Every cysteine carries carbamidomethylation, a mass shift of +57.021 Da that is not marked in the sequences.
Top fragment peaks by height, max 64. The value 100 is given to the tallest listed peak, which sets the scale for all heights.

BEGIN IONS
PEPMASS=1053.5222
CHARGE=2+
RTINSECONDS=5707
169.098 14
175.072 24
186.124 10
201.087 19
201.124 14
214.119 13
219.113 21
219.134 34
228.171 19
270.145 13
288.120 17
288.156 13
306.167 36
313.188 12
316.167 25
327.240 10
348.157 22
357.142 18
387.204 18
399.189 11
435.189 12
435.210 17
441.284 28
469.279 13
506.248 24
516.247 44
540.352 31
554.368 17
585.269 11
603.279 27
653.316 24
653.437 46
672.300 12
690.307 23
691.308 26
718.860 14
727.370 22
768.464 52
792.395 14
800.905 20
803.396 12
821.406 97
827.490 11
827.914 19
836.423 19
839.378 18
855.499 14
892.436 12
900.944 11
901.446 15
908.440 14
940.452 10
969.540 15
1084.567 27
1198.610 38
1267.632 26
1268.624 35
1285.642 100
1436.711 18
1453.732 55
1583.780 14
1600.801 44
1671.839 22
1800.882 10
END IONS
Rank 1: VKVNVLDSNDNSPAFAESSL
ID confidence: very strong, 99%
Molecular formula: C90H144N24O34 | Error: +1.0 ppm | Bond coverage: 16 of 19 | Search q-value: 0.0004 | Protein: Protocadherin-12 (PCDH12, Q9NPG4) | Location: 230-249 | Protein's organism: Homo sapiens | Order taken from the database: V1-K2, P13-A14, S19-L20
Matched peaks:
int PA: 169.098
int SS: 175.072
int VN-CO: 186.124
int AE: 201.087
y(2)-H2O: 201.124
int VN: 214.119
int AF: 219.113
y(2): 219.134
b(2): 228.171
int AES: 288.120
y(3)-H2O: 288.156
y(3): 306.167
int VNV: 313.188
int PAF: 316.167
b(3): 327.240
int FAE: 348.157
int PAFA: 387.204
int FAES: 435.189
y(4): 435.210
b(4): 441.284
y(5): 506.248
int PAFAE: 516.247
b(5): 540.352
int PAFAES: 603.279
y(6): 653.316
b(6): 653.437
b(14)-NH3 2+: 718.860
b(14) 2+: 727.370
b(7): 768.464
b(15)-NH3 2+: 792.395
b(15) 2+: 800.905
y(8)-H2O: 803.396
y(8): 821.406
b(16)-NH3 2+: 827.914
b(16) 2+: 836.423
b(8): 855.499
b(17)-NH3 2+: 892.436
b(17) 2+: 900.944
b(17) 2+ isotope: 901.446
y(9): 908.440
b(9): 969.540
b(10): 1084.567
b(11): 1198.610
b(12)-H2O: 1267.632
b(12)-NH3: 1268.624
b(12): 1285.642
b(14)-NH3: 1436.711
b(14): 1453.732
b(15)-NH3: 1583.780
b(15): 1600.801
b(16): 1671.839
b(17): 1800.882

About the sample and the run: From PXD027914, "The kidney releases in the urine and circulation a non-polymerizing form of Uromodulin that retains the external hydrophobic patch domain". The sample under study is from Homo sapiens. The sample: method: Orbitrap Fusion Lumos, chymotrypsin digest, EThcD. The enzyme used for digestion was chymotrypsin. The fragmentation method was HCD.